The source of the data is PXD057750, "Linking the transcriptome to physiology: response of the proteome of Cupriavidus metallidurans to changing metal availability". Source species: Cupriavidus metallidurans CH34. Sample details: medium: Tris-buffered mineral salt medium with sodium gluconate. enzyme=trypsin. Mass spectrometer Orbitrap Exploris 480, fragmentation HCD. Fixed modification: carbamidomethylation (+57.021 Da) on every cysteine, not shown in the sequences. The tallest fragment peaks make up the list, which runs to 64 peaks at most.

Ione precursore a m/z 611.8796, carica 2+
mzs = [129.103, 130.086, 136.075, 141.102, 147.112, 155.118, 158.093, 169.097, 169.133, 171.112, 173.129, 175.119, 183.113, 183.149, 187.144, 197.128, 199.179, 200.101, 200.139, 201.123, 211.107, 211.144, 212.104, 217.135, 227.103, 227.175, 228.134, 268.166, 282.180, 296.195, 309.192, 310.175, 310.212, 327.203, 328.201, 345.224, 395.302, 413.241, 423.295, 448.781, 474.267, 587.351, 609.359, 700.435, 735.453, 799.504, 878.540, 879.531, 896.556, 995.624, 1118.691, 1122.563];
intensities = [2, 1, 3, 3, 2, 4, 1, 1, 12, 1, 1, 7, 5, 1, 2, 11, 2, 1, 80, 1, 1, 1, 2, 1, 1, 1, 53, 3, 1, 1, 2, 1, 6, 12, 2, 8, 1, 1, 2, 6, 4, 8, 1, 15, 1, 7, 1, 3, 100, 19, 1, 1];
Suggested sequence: NIVPVLIEGLR
Confidence: firm, 99%
Not ruled out: none close
Monoisotopic mass: 1221.7445 Da | Share of listed intensity explained: 89% | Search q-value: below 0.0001 | From protein: Glutamine--fructose-6-phosphate aminotransferase [isomerizing] (glmS, Q1LS03) | Protein positions: 12-22 | Order not shown by the fragments: N1-I2, G9-L10
Assignments: 175.119 y1 +R; 345.224 y3 +GL; 474.267 y4 +E; 587.351 y5 +I; 700.435 y6 +L; 799.504 y7 +V; 896.556 y8 +P; 448.781 y8²⁺; 995.624 y9 +V; 228.134 b2 +NI; 327.203 b3 +V; 878.540 b8; 158.093 y1-NH3; 328.201 y3-NH3; 879.531 y8-NH3; 211.107 b2-NH3; 309.192 b3-H2O; 310.175 b3-NH3; 200.139 a2; 169.133 internal-VP-CO; 171.112 internal-GL; 197.128 internal-VP; 199.179 internal-LI-CO; 227.175 internal-LI; 296.195 internal-VPV; 310.212 internal-IVP; 413.241 internal-LIEG; 423.295 internal-PVLI; 609.359 internal-PVLIEG